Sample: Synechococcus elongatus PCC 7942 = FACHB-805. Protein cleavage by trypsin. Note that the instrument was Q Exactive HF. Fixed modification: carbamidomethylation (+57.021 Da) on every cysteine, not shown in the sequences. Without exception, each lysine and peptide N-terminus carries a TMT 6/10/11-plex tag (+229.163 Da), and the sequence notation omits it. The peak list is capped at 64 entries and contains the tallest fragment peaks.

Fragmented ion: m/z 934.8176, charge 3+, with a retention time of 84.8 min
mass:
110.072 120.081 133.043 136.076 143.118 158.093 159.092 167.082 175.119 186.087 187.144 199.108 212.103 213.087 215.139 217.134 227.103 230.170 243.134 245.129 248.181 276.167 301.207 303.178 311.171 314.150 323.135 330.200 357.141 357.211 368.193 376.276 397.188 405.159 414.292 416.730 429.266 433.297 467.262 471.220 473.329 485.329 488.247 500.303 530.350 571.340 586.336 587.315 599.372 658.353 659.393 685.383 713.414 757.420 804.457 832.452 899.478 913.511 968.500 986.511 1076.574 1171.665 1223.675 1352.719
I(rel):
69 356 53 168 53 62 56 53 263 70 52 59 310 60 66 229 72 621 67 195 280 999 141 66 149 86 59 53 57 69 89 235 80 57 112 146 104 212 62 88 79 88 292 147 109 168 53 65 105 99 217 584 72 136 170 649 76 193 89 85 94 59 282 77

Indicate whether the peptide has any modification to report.
No modifications to list.

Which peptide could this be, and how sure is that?
AQAANFPFCTIEPNVGVVAVPDTR
P(correct): 0.99
Other candidates: none in contention

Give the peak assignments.
120.08: imm. F
133.04: imm. C(cam)
158.09: y1-NH3
175.12: y1
186.09: int AN
187.14: int TI-CO
199.11: int EP-CO
212.10: int PN
213.09: int PD
215.14: int TI
217.13: int FP-CO
227.10: int EP
230.17: whole tag
243.13: int IE
245.13: int FP
276.17: y2
301.21: b1
311.17: int PNV
368.19: int PNVG
405.16: int PFC
429.27: b2
467.26: int PNVGV
471.22: y4-NH3
488.25: y4
500.30: b3
571.34: b4
587.32: y5
658.35: y6
685.38: b5
757.42: y7
804.46: a6
832.45: b6
913.51: y9
1076.57: b8
1223.68: y12
1352.72: y13

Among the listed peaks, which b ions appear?
b1, b2, b3, b4, b5, b6 and b8.

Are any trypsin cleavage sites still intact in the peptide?
Missed sites: 0.

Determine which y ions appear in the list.
y1, y2, y4, y5, y6, y7, y9, y12 and y13.

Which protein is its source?
Ribosome-binding ATPase YchF (ychF, Q31QT3), residues 27 to 50.